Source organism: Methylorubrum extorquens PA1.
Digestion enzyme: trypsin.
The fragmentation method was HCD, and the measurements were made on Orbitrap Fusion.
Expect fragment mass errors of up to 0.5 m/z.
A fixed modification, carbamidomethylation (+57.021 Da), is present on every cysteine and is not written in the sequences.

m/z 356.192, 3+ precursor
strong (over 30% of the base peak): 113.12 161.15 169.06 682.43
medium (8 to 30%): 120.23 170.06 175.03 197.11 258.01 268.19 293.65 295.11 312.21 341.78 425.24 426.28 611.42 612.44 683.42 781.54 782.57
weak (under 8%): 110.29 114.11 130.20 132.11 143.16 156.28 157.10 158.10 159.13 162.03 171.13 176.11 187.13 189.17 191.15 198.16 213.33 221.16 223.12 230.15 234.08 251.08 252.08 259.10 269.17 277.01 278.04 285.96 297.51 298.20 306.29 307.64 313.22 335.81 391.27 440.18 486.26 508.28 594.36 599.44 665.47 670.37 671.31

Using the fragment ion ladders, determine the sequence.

The precursor, m/z 356.192 with charge state 3+, has neutral mass 1065.554 Da.

y ions: C-terminus first, starting mass water plus a proton (19.018):
y1 175.03: +156.01 = R
y2 312.21: +137.18 = H
y3 425.24: +113.03 = L/I
y4 611.42: +186.18 = W
y5 682.43: +71.01 = A
y6 781.54: +99.11 = V
Whole peptide (MH+) minus the last y ion: 285.02 = tentatively E + R, or V + W, order unknown

Together the steps give <gap 285.02>VAWLHR, with each open stretch written as its mass. L stands for leucine or isoleucine, which have the same mass.

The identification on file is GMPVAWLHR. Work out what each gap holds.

285.02 = GMP (calculated 285.115)
Total: 1065.554 Da calculated, 1065.554 Da from the precursor.

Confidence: 99%
Fragment annotation:
175.03 → y1
312.21 → y2
425.24 → y3
611.42 → y4
306.29 → y4 2+
682.43 → y5
341.78 → y5 2+
781.54 → y6
391.27 → y6 2+
293.65 → y7 3+
189.17 → b2
158.10 → y1-NH3
295.11 → y2-NH3
268.19 → b3-H2O
161.15 → a2
159.13 → immonium W
426.28 → y3 isotope
612.44 → y4 isotope
683.42 → y5 isotope